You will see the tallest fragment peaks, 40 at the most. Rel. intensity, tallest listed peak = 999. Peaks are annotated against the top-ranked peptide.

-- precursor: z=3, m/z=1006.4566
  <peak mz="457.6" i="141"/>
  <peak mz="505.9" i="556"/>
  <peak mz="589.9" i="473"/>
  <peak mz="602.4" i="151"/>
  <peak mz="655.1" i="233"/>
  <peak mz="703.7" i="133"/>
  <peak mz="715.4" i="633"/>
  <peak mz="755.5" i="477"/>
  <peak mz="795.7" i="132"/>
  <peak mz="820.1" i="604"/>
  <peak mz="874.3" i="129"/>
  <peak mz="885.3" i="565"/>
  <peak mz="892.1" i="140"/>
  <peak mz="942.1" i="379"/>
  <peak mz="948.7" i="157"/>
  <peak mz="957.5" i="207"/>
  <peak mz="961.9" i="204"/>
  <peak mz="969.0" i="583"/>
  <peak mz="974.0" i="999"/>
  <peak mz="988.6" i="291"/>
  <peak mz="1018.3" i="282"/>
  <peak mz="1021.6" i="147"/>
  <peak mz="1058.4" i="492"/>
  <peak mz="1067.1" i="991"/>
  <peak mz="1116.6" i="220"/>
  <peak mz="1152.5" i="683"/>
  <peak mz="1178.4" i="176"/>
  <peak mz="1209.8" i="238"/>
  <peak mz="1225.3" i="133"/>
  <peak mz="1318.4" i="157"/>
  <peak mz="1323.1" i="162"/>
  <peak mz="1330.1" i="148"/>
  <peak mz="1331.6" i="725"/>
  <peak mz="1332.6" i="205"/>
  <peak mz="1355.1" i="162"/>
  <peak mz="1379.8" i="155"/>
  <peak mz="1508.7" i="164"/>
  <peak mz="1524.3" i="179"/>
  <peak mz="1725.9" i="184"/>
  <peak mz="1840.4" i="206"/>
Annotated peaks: 602.4: y5 | 715.4: y6 | 457.6: y8^2 | 505.9: y9^2 | 589.9: y11^2 | 755.5: y14^2 | 820.1: y15^2 | 1067.1: y19^2 | 1116.6: y20^2 | 1209.8: y22^2 | 1331.6: y24^2 | 885.3: b9 | 1379.8: b13 | 1508.7: b14 | 1330.1: b25^2 | 961.9: y18-98^2 | 1018.3: y19-98^2 | 1225.3: y23-98^2 | 1318.4: y25-98^2 | 969.0: b18^2 or y27^3 | 1152.5: y21^2 or b22^2 | 974.0: p-98^3
Ranking: {"[Acetyl]-ANGADEDAVLS[Phospho]DVESDEPAPVVLKDSPR": "highly likely"}
Theoretical neutral mass: 3016.3550 Da; Bonds covered: 12 of 27; Precursor neutral mass: 3016.348 Da; Residues whose order the peaks leave open: A1-A4, D5-E6, D7-A8, L10-V13, S15-E17, P18-A19, K24-D25, S26-R28

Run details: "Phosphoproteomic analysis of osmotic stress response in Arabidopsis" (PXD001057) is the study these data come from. In terms of species, the sample is from Arabidopsis thaliana. Seedlings grown in liquid culture 10 d with 14N or 15N nitrogen; mixed 1:1 (treated/control); soluble proteins methanol/chloroform precipitated, trypsin digested, SCX fractionated, TiO2 phosphopeptide enrichment, LC-MS/MS on LTQ Orbitrap. Sample details: strain: Columbia-0; genotype: wild type; time: 10 d growth, 5 min treatment; medium: modified Murashige and Skoog liquid medium with 1% sucrose; extract: soluble fraction, phosphopeptides enriched by TiO2; fraction: SCX fraction 4. Measurements were performed with LTQ Orbitrap as the instrument. Expect fragment mass errors of up to 0.5 m/z.